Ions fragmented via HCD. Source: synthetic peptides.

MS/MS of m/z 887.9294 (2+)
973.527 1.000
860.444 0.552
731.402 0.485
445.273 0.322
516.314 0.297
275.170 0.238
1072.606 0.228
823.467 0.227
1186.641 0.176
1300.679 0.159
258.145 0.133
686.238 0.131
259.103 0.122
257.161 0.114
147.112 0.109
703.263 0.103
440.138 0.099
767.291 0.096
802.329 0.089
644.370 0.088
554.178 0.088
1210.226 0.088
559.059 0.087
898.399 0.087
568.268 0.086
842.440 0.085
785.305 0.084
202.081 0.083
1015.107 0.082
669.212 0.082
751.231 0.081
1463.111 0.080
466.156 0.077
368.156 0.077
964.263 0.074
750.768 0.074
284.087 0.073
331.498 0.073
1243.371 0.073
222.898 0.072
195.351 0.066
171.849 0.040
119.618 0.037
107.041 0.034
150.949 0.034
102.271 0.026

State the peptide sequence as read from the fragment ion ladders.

Precursor neutral mass is 1773.844 Da (m/z 887.9294, charge state 2+).

We read the y series from the C-terminus, starting from water plus a proton (19.018):
y1 147.112: +128.094 = K
y2 275.170: +128.058 = Q
y4 445.273: +170.103 = perhaps A + V, or G + L/I (order unknown)
y5 516.314: +71.041 = A
y6 644.370: +128.056 = Q
y7 731.402: +87.032 = S
y8 860.444: +129.042 = E
y9 973.527: +113.083 = L/I
y10 1072.606: +99.079 = V
y11 1186.641: +114.035 = N
y12 1300.679: +114.038 = N
Interval from the last y ion to the full peptide (MH+): 474.17 = residues left unassigned

The b series goes from the N-terminus, and its starting value is a proton (1.007):
b2 202.081: +201.074 = perhaps N + S (order unknown)
b3 259.103: +57.022 = G
b(n) 703.263: +444.160 = residues left unassigned
b(n) 802.329: +99.066 = V

Between the cleavages of b 259.103 and y 1300.679, by the precursor mass: 216.08 = perhaps D + T, or E + S (order unknown)

What the steps support is <201.074>G<216.08>NNVLESQA<170.103>QK; they leave the rest open. Each L may be isoleucine.

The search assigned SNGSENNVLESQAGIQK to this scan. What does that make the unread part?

The gap of 201.074 is SN, calculated 201.075.
The gap of 216.08 is SE, calculated 216.075.
The gap of 170.103 is GI, calculated 170.106.
Peptide mass: 1773.849 Da (calculated).

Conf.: 99%
Annotation:
147.11,y1 +K
275.17,y2 +Q
445.27,y4 +GI
516.31,y5 +A
644.37,y6 +Q
731.40,y7 +S
860.44,y8 +E
973.53,y9 +L
1072.61,y10 +V
1186.64,y11 +N
1300.68,y12 +N
202.08,b2 +SN
259.10,b3 +G
703.26,b7
802.33,b8 +V
257.16,y2-H2O
258.15,y2-NH3
842.44,y8-H2O
686.24,b7-NH3
785.31,b8-NH3
898.40,b9-NH3